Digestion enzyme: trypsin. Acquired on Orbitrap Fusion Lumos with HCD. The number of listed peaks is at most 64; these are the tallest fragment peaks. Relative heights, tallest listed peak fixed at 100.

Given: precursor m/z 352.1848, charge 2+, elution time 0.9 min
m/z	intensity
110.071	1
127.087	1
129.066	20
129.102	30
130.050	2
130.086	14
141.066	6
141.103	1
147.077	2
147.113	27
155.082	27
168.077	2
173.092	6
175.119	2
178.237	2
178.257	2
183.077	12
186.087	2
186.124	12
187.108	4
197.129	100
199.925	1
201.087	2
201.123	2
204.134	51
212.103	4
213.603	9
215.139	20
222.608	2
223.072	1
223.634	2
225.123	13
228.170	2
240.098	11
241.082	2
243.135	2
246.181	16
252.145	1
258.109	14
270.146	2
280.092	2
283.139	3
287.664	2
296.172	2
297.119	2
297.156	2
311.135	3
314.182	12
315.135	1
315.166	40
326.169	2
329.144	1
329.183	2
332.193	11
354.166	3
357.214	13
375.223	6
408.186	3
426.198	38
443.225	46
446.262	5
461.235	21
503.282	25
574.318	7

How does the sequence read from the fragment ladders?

The 2+ precursor at m/z 352.1848 corresponds to a neutral mass of 702.355 Da.

In the y series, reading runs from the C-terminus and begins at water plus a proton (19.018):
y1 147.113: +128.095 = K
y2 246.181: +99.068 = V
y3 375.223: +129.042 = E
y4 446.262: +71.039 = A
y5 503.282: +57.020 = G
y6 574.318: +71.036 = A
The whole peptide (MH+) lies 129.04 above the last y ion, matching E

With a proton (1.007) as the starting point, the b ladder from the N-terminus reads:
b2 201.087: +200.080 = a gap that could be A + E
b3 258.109: +57.022 = G
b4 329.144: +71.035 = A
Gap from the last b ion to MH+ - H2O: 356.21 = unidentified residues

The spectrum matches EAGAEVK, whose calculated mass is 702.355 Da.

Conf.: 0.99
Fragment assignments:
129.102  y1-18
130.086  y1-17
147.113  y1
173.092  a2
183.077  b2-18
201.087  b2
223.634  y4^2
228.170  y2-18
240.098  b3-18
246.181  y2
252.145  y5^2
258.109  b3
287.664  y6^2
311.135  b4-18
329.144  b4
357.214  y3-18
375.223  y3
446.262  y4
503.282  y5
574.318  y6